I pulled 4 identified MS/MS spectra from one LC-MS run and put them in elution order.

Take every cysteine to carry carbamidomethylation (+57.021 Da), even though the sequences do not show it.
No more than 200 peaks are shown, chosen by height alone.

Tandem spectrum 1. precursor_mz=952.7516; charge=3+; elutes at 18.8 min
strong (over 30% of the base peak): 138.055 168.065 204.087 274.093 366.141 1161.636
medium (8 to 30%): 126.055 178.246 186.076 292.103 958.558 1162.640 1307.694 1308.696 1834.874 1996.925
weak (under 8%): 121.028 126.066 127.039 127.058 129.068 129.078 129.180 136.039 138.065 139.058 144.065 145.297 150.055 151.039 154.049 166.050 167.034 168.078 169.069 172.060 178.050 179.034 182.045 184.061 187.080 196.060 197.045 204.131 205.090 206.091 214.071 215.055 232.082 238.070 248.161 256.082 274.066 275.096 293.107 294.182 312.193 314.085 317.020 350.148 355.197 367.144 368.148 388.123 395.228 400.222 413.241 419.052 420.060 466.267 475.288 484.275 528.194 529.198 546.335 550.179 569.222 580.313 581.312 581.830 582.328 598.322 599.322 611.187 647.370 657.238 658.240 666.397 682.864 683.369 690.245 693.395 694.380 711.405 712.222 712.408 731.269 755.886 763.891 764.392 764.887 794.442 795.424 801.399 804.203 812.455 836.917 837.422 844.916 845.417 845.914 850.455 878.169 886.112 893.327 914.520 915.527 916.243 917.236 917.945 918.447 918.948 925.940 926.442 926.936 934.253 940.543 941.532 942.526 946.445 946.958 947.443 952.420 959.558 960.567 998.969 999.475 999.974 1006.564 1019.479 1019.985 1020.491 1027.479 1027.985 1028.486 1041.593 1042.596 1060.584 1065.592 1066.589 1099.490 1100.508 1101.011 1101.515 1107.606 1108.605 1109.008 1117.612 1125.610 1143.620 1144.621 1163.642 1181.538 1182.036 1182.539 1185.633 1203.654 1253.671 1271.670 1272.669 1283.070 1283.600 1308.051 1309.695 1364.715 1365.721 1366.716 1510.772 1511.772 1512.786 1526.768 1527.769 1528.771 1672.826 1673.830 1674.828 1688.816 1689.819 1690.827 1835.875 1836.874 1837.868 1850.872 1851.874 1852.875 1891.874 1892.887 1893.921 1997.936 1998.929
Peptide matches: {"TPLTAN(+1897.68)ITK": "fairly confident"}
Precursor error: +0.5 ppm
Explained intensity: 69%
Precursor neutral mass: 2855.233 Da
Marked peaks:
138.055,HexNAc fragment
139.058,HexNAc fragment isotope
144.065,HexNAc fragment
168.065,HexNAc-2H2O
169.069,HexNAc-2H2O isotope
186.076,HexNAc-H2O
187.080,HexNAc-H2O isotope
204.087,HexNAc
205.090,HexNAc isotope
206.091,HexNAc 2nd isotope
274.093,NeuAc-H2O
275.096,NeuAc-H2O isotope
292.103,NeuAc
293.107,NeuAc isotope
294.182,b_3-H2O
312.193,b_3
366.141,HexHexNAc
367.144,HexHexNAc isotope
368.148,HexHexNAc 2nd isotope
395.228,b_4-H2O
400.222,internal-LTAN
413.241,b_4
466.267,b_5-H2O
475.288,y_4
484.275,b_5
528.194,Hex2HexNAc
529.198,Hex2HexNAc isotope
598.322,b_6
599.322,b_6 isotope
657.238,HexHexNAcNeuAc
658.240,HexHexNAcNeuAc isotope
682.864,Y2++
683.369,Y2++ isotope
693.395,b_7-H2O
694.380,b_7-NH3
711.405,b_7
712.408,b_7 isotope
763.891,Y3++
764.392,Y3++ isotope
764.887,Y3++ 2nd isotope
844.916,Y4++
845.417,Y4++ isotope
845.914,Y4++ 2nd isotope
925.940,Y5++
926.442,Y5++ isotope
926.936,Y5++ 2nd isotope
958.558,Y0
959.558,Y0 isotope
960.567,Y0 2nd isotope
1161.636,Y1
1162.640,Y1 isotope
1163.642,Y1 2nd isotope
1307.694,Y1+Fuc
1308.696,Y1+Fuc isotope
1309.695,Y1+Fuc 2nd isotope
1364.715,Y2
1365.721,Y2 isotope
1366.716,Y2 2nd isotope
1510.772,Y2+Fuc
1511.772,Y2+Fuc isotope
1512.786,Y2+Fuc 2nd isotope
1526.768,Y3
1527.769,Y3 isotope
1528.771,Y3 2nd isotope
1688.816,Y4
1689.819,Y4 isotope
1690.827,Y4 2nd isotope
1850.872,Y5
1851.874,Y5 isotope
1852.875,Y5 2nd isotope

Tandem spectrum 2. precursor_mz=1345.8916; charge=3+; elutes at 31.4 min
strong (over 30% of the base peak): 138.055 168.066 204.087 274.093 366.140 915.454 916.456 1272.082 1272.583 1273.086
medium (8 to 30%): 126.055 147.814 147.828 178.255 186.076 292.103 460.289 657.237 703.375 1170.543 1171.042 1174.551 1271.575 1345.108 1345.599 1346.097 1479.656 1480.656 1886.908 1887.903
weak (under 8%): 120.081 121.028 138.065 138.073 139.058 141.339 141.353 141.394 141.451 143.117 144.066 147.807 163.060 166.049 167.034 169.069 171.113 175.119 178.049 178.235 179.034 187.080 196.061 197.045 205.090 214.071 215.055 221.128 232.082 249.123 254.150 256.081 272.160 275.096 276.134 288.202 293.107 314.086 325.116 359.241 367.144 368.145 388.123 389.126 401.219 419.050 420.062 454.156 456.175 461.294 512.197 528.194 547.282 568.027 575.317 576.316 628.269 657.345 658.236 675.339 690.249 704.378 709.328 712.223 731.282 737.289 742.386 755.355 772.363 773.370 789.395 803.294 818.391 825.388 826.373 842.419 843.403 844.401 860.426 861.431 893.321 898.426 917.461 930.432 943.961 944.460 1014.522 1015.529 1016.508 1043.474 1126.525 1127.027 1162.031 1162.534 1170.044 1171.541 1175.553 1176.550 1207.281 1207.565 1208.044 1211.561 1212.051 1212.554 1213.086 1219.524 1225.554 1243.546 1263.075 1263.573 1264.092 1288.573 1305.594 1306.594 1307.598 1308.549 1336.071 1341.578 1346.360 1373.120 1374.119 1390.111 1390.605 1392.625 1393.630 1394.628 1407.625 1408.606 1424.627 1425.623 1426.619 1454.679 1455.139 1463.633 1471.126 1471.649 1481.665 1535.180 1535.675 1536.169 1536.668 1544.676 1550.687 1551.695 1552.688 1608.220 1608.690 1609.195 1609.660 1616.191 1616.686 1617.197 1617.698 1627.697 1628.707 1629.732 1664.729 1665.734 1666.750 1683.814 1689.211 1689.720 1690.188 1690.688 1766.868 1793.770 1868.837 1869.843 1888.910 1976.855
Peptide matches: {"GLTFQQN(+1694.60)ASSMCVPDQDTAIR at M+2": "fairly confident"}
Explained intensity: 75%
Precursor neutral mass: 4034.653 Da (M+2 peak)
Marked peaks:
120.081,imm. F
138.055,HexNAc fragment
139.058,HexNAc fragment isotope
143.117,a_2
144.066,HexNAc fragment
168.066,HexNAc-2H2O
169.069,HexNAc-2H2O isotope
175.119,y_1
186.076,HexNAc-H2O
187.080,HexNAc-H2O isotope
204.087,HexNAc
205.090,HexNAc isotope
221.128,internal-TF-CO
249.123,internal-TF
254.150,b_3-H2O
272.160,b_3
274.093,NeuAc-H2O
275.096,NeuAc-H2O isotope
276.134,internal-FQ
288.202,y_2
292.103,NeuAc
293.107,NeuAc isotope
359.241,y_3
366.140,HexHexNAc
367.144,HexHexNAc isotope
368.145,HexHexNAc 2nd isotope
401.219,b_4-H2O
456.175,internal-PDQD
460.289,y_4
461.294,y_4 isotope
512.197,HexHexNAcFuc
528.194,Hex2HexNAc
575.317,y_5
576.316,y_5 isotope
657.237,HexHexNAcNeuAc
658.236,HexHexNAcNeuAc isotope
703.375,y_6
704.378,y_6 isotope
772.363,b_7-NH3
773.370,b_7-NH3 isotope
818.391,y_7
842.419,b_8-H2O
843.403,b_8-NH3
844.401,b_8-NH3 isotope
860.426,b_8
861.431,b_8 isotope
898.426,y_8-NH3
915.454,y_8
916.456,y_8 isotope
917.461,y_8 2nd isotope
1014.522,y_9
1015.529,y_9 isotope
1170.044,Y0++
1170.543,Y0++ isotope
1171.042,Y0++ 2nd isotope
1171.541,Y0++ 3rd isotope
1174.551,y_10
1175.553,y_10 isotope
1176.550,y_10 2nd isotope
1271.575,Y1++
1272.082,Y1++ isotope
1272.583,Y1++ 2nd isotope
1273.086,Y1++ 3rd isotope
1288.573,y_11-NH3
1305.594,y_11
1306.594,y_11 isotope
1307.598,y_11 2nd isotope
1373.120,Y2++
1392.625,y_12
1393.630,y_12 isotope
1394.628,y_12 2nd isotope
1424.627,b_13
1425.623,b_13 isotope
1426.619,b_13 2nd isotope
1479.656,y_13
1480.656,y_13 isotope
1481.665,y_13 2nd isotope
1535.180,Y4++
1535.675,Y4++ isotope
1536.169,Y4++ 2nd isotope
1536.668,Y4++ 3rd isotope
1550.687,y_14
1551.695,y_14 isotope
1552.688,y_14 2nd isotope
1616.191,Y5++
1616.686,Y5++ isotope
1617.197,Y5++ 2nd isotope
1617.698,Y5++ 3rd isotope
1664.729,y_15
1665.734,y_15 isotope
1666.750,y_15 2nd isotope

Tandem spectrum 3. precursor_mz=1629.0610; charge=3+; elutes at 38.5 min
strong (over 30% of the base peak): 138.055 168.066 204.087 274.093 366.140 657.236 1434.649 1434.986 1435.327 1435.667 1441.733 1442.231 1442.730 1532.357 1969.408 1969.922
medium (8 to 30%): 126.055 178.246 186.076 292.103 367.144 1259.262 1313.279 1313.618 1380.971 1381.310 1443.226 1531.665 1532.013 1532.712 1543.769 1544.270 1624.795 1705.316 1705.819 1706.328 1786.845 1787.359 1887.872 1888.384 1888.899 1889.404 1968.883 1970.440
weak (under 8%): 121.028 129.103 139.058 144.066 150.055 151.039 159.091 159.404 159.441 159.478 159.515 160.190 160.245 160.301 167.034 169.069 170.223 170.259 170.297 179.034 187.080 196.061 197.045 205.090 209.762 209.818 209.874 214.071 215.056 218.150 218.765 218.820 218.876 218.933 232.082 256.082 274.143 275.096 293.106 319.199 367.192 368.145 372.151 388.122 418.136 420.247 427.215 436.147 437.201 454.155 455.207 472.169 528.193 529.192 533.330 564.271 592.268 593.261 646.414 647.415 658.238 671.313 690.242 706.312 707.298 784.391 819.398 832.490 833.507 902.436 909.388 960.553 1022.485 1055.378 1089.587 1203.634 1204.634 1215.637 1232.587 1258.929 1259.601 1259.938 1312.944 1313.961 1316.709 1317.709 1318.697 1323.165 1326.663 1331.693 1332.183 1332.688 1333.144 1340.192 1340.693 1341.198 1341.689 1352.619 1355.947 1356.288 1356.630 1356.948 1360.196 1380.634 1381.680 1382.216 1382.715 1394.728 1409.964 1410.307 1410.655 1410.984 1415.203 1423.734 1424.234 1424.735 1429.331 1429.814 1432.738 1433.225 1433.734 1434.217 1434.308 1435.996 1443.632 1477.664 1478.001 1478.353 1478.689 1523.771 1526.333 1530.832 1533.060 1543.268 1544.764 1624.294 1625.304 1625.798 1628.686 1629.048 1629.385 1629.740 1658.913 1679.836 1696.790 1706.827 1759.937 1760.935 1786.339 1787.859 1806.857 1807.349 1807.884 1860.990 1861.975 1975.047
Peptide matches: {"MVSHHN(+2204.77)LTTGATLINEQWLLTTAK at M+1": "fairly confident"}
Explained intensity: 53%
Precursor neutral mass: 4884.161 Da (M+1 peak)
Marked peaks:
129.103,y_1-H2O
138.055,HexNAc fragment
139.058,HexNAc fragment isotope
144.066,HexNAc fragment
168.066,HexNAc-2H2O
169.069,HexNAc-2H2O isotope
186.076,HexNAc-H2O
187.080,HexNAc-H2O isotope
204.087,HexNAc
205.090,HexNAc isotope
274.093,NeuAc-H2O
275.096,NeuAc-H2O isotope
292.103,NeuAc
293.106,NeuAc isotope
319.199,y_3
366.140,HexHexNAc
367.144,HexHexNAc isotope
368.145,HexHexNAc 2nd isotope
372.151,internal-NEQ
420.247,y_4
427.215,a_4
455.207,b_4
528.193,Hex2HexNAc
529.192,Hex2HexNAc isotope
533.330,y_5
564.271,a_5
592.268,b_5
646.414,y_6
647.415,y_6 isotope
657.236,HexHexNAcNeuAc
658.238,HexHexNAcNeuAc isotope
706.312,b_6
819.398,b_7
832.490,y_7
960.553,y_8
1089.587,y_9
1203.634,y_10
1204.634,y_10 isotope
1232.587,b_12-H2O
1316.709,y_11
1317.709,y_11 isotope
1340.192,Y0++
1340.693,Y0++ isotope
1341.198,Y0++ 2nd isotope
1341.689,Y0++ 3rd isotope
1441.733,Y1++
1442.231,Y1++ isotope
1442.730,Y1++ 2nd isotope
1443.226,Y1++ 3rd isotope
1530.832,y_13
1543.268,Y2++
1543.769,Y2++ isotope
1544.270,Y2++ 2nd isotope
1544.764,Y2++ 3rd isotope
1624.294,Y3++
1624.795,Y3++ isotope
1625.304,Y3++ 2nd isotope
1625.798,Y3++ 3rd isotope
1658.913,y_15
1705.316,Y4++
1705.819,Y4++ isotope
1706.328,Y4++ 2nd isotope
1706.827,Y4++ 3rd isotope
1759.937,y_16
1760.935,y_16 isotope
1786.339,Y5++
1786.845,Y5++ isotope
1787.359,Y5++ 2nd isotope
1787.859,Y5++ 3rd isotope
1860.990,y_17

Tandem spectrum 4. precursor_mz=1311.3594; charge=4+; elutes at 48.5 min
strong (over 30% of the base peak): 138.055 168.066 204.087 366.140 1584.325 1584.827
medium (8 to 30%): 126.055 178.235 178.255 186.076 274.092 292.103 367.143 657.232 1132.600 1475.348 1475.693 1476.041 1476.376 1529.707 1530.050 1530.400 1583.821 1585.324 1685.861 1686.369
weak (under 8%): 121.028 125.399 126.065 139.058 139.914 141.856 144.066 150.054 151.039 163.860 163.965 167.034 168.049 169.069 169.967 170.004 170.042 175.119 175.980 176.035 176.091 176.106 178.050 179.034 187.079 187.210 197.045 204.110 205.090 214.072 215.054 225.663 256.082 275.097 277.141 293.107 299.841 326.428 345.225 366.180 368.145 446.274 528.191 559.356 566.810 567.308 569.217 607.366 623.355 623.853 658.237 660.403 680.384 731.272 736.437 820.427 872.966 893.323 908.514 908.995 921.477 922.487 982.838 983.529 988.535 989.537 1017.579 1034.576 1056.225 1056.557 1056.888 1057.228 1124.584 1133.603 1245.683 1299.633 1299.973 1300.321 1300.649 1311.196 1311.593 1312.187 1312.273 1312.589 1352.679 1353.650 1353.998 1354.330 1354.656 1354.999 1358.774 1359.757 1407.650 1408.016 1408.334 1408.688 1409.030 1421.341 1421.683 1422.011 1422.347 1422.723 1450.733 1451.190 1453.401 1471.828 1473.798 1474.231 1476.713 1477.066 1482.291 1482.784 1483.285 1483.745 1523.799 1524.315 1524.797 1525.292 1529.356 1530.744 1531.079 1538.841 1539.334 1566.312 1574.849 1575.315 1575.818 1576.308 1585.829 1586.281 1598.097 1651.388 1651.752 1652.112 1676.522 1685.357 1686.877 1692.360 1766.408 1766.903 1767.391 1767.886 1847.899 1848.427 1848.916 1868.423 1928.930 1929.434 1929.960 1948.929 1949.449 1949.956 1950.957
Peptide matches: {"LSLHRPALEDLLLGSEAN(+2278.81)LTCTLTGLR": "fairly confident"}
Precursor error: +1.6 ppm
Explained intensity: 63%
Precursor neutral mass: 5241.408 Da
Marked peaks:
138.055,HexNAc fragment
139.058,HexNAc fragment isotope
144.066,HexNAc fragment
168.066,HexNAc-2H2O
169.069,HexNAc-2H2O isotope
175.119,y_1
186.076,HexNAc-H2O
187.079,HexNAc-H2O isotope
204.087,HexNAc
205.090,HexNAc isotope
274.092,NeuAc-H2O
275.097,NeuAc-H2O isotope
292.103,NeuAc
293.107,NeuAc isotope
345.225,y_3
366.140,HexHexNAc
367.143,HexHexNAc isotope
368.145,HexHexNAc 2nd isotope
446.274,y_4
528.191,Hex2HexNAc
566.810,b_10++
567.308,b_10++ isotope
607.366,b_5
623.355,b_11++
623.853,b_11++ isotope
657.232,HexHexNAcNeuAc
658.237,HexHexNAcNeuAc isotope
660.403,y_6
736.437,b_13++
820.427,y_7
908.514,b_17++
921.477,y_8
922.487,y_8 isotope
988.535,Y0+++
1017.579,b_9
1034.576,y_9
1056.225,Y1+++
1056.557,Y1+++ isotope
1056.888,Y1+++ 2nd isotope
1057.228,Y1+++ 3rd isotope
1132.600,b_10
1133.603,b_10 isotope
1245.683,b_11
1358.774,b_12
1482.291,Y0++
1482.784,Y0++ isotope
1483.285,Y0++ 2nd isotope
1583.821,Y1++
1584.325,Y1++ isotope
1584.827,Y1++ 2nd isotope
1585.324,Y1++ 3rd isotope
1685.357,Y2++
1685.861,Y2++ isotope
1686.369,Y2++ 2nd isotope
1686.877,Y2++ 3rd isotope
1766.408,Y3++
1766.903,Y3++ isotope
1767.391,Y3++ 2nd isotope
1767.886,Y3++ 3rd isotope
1929.960,y_18-NH3

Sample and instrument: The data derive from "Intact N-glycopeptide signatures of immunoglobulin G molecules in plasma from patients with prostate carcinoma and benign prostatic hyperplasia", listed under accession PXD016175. The analysed material came from Homo sapiens. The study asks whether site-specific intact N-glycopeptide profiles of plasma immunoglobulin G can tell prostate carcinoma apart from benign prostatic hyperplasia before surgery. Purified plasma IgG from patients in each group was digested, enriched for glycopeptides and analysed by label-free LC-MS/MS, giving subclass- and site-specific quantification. Conditions of this sample: material: blood plasma, purified IgG; clinical group: prostate carcinoma; extract: HILIC N-glycopeptide enrichment. Enzymatic digestion was performed using trypsin. Instrument: Orbitrap Fusion Lumos, HCD.